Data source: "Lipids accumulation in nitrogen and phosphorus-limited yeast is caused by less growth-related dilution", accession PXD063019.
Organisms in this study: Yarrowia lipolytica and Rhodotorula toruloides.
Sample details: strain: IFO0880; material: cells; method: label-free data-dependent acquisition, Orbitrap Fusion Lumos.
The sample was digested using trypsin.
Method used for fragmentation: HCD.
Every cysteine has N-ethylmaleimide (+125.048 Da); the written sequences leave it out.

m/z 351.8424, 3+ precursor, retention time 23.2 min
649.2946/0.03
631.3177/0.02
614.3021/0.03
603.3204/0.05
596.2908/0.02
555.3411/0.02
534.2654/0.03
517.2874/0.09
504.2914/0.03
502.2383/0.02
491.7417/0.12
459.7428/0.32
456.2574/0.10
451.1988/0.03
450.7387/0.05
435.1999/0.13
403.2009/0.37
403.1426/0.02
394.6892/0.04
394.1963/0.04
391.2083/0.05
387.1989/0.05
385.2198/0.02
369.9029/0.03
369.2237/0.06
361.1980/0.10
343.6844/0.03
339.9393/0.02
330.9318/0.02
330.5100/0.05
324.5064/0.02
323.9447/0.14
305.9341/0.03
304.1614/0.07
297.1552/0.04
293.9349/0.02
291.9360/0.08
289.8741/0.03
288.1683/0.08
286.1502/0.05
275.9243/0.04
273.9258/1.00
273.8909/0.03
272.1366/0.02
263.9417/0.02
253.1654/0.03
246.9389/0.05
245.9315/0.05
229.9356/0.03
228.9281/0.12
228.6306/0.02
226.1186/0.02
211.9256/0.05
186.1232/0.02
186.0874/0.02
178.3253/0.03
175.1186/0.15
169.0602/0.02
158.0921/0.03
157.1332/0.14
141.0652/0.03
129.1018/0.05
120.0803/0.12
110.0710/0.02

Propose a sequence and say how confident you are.
* AIRDFM(ox)ER | confident

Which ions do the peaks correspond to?
403.20 y6-CH4SO++; 459.74 y7-CH4SO++; 175.12 y1; 157.13 a2; 435.20 y6++; 120.08 immonium F; 491.74 y7++; 456.26 b4; 304.16 y2; 603.32 b5; 387.20 y3-CH4SO; 330.51 precursor-CH4SO+++; 286.15 y2-H2O; 158.09 y1-NH3; 649.29 y5-CH4SO; 451.20 y3; 534.27 y4-CH4SO; 385.22 IRD internal; 228.63 b4++

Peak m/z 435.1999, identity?
m/z: 435.1999 | Ion: y6++ | Description: the last 6 residues (RDFMER), charge 2+